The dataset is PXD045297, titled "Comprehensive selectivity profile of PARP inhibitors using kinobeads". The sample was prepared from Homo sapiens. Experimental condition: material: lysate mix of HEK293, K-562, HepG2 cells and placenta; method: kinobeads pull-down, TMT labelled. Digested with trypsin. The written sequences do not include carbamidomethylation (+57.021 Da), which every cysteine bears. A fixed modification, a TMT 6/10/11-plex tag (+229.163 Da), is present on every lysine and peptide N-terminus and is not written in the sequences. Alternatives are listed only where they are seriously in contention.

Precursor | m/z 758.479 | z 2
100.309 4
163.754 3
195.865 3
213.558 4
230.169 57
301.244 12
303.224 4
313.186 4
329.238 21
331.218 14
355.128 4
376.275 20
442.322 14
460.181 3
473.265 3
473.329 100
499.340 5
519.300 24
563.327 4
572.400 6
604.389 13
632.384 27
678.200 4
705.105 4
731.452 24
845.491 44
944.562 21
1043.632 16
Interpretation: TTSLVNVVPK
Confidence: confident, 99%
PTMs: only the fixed ones; Molecular formula: C63[13C]8H124N14[15N]2O19; Precursor neutral mass: 1514.943 Da
Fragment matches: 230.169 (intact tag), 303.224 (a1), 313.186 (internal VNV), 331.218 (b1), 376.275 (y1), 473.329 (y2), 499.340 (y7(2+)), 519.300 (b3), 572.400 (y3), 604.389 (a4), 632.384 (b4), 731.452 (b5), 845.491 (b6), 944.562 (b7), 1043.632 (b8)